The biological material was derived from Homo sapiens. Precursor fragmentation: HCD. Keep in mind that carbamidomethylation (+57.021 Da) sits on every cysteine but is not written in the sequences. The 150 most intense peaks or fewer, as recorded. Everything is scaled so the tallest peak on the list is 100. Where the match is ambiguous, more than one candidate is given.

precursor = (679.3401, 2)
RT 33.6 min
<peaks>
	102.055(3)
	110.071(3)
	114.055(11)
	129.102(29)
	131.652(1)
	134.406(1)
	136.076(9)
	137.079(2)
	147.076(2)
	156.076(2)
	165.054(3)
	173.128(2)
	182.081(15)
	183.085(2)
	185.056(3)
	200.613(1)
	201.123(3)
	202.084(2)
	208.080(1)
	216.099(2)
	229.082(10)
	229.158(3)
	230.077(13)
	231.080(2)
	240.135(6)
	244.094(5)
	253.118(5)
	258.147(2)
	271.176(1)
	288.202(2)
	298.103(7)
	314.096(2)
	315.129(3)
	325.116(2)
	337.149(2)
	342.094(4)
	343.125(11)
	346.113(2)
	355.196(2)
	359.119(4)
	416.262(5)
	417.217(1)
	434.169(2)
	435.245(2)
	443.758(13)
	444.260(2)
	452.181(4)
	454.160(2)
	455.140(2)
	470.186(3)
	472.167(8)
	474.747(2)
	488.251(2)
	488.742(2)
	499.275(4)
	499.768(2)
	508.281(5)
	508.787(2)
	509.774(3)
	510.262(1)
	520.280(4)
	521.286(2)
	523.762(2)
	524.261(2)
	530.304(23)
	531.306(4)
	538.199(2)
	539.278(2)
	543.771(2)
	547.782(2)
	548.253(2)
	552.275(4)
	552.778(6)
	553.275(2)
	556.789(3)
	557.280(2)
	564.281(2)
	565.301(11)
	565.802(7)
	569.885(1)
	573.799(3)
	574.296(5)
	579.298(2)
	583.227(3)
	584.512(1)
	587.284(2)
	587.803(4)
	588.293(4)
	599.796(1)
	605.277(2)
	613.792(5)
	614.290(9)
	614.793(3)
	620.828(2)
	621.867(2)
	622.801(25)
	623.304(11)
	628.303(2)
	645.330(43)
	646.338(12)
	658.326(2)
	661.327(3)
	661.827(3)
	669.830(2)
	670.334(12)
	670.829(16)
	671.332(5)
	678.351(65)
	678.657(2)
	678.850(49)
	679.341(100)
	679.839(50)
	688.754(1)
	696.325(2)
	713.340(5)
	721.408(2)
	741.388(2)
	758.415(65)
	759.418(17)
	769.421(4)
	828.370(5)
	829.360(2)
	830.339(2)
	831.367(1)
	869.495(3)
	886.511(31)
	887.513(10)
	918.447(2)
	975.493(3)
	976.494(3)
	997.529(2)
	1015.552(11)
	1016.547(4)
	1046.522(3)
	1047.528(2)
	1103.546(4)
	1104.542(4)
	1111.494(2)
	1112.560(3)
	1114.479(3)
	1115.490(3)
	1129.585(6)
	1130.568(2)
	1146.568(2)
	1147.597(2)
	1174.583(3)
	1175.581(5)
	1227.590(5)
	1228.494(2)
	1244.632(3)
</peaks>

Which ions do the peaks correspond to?
288.202 is y2 | 416.262 is y3 | 530.304 is y4 | 645.330 is y5 | 758.415 is y6 | 886.511 is y7 | 443.758 is y7++ | 1015.552 is y8 | 508.281 is y8++ | 1129.585 is y9 | 565.301 is y9++ | 1244.632 is y10 | 114.055 is b1 | 229.082 is b2 | 343.125 is b3 | 472.167 is b4 | 713.340 is b6 | 828.370 is b7 | 613.792 is b10++ | 271.176 is y2-NH3 | 628.303 is y5-NH3 | 741.388 is y6-NH3 | 435.245 is y7-NH3++ | 499.275 is y8-H2O++ | 499.768 is y8-NH3++ | 1112.560 is y9-NH3 | 556.789 is y9-NH3++ | 1227.590 is y10-NH3 | 325.116 is b3-H2O | 454.160 is b4-H2O | 455.140 is b4-NH3 | 696.325 is b6-NH3 | 605.277 is b10-NH3++ | 315.129 is a3 | 670.334 is precursor-H2O++ | 670.829 is precursor-NH3++ | 679.341 is precursor++ | 216.099 is internal NE-CO | 230.077 is internal DN | 240.135 is internal EK-H2O | 244.094 is internal NE | 258.147 is internal EK | 359.119 is internal DNE | 102.055 is imm E | 231.080 is internal DN M+1 | 444.260 is y7++ M+1 | 508.787 is y8++ M+1 | 531.306 is y4 M+1 | 565.802 is y9++ M+1 | 646.338 is y5 M+1 | 671.332 is precursor-NH3++ M+1 | 679.839 is precursor++ M+1 | 759.418 is y6 M+1 | 887.513 is y7 M+1 | 1016.547 is y8 M+1

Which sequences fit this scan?
(ac)-ADNEKLDNQRL, probability 0.99

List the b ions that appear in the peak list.
b1, b2, b3, b4, b6, b7 and b10.